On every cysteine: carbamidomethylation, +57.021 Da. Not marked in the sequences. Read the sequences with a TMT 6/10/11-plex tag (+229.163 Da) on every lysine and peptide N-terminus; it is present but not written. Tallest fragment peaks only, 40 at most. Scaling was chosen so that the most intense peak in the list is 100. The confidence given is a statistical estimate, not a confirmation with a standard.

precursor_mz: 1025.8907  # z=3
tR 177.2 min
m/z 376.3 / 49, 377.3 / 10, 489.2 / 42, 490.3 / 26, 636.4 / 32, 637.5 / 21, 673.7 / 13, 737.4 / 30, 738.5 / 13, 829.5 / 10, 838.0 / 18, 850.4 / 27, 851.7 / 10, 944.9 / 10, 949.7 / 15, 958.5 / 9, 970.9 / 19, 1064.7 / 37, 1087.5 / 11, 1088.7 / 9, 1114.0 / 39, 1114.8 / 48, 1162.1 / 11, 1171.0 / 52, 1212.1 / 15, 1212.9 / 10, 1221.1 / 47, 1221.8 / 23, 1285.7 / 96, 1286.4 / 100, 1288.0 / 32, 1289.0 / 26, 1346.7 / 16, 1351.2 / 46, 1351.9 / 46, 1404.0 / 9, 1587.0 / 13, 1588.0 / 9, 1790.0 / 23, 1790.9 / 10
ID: LGAGTEAEEEELQSDPAVAVLTFLK (confidence 90%)
PTMs: only the fixed ones; Elemental formula: C131[13C]8H225N29[15N]2O46; Calculated mass: 3074.6429 Da; Explained intensity: 40%; Bond coverage: 11 of 24; Source protein: HECT E3 ubiquitin ligase (PAPYR_1323, A0ABQ8UTH5); Protein positions: 1664-1688; Protein's organism: Paratrimastix pyriformis; Neutral mass: 3074.650 Da; Order taken from the database: L1-A7, E10-Q13, S14-D15, P16-A19
What each peak is:
376.3,y1+ +K
489.2,y2+ +L
636.4,y3+ +F
737.4,y4+ +T
850.4,y5+ +L
949.7,y6+ +V
1288.0,y10+
829.5,b7+
958.5,b8+ +E
1087.5,b9+ +E
1587.0,b13+
1114.0,b20++
1221.1,b22++ +LT
1212.1,b22-H2O++ or b22-NH3++
377.3,y1+ isotope
738.5,y4+ isotope
1088.7,b9+ isotope
1289.0,y10+ isotope
1588.0,b13+ isotope

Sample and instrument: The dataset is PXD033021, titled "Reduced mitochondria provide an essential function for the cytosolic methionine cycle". Biological source: Paratrimastix pyriformis. Conditions of this sample: material: cells; tmt channels: differential centrifugation subcellular fractions (LOPIT). Cleaved with trypsin. The measurements used Orbitrap Fusion as the mass spectrometer and CID for fragmentation. Fragment tolerance: 0.5 m/z.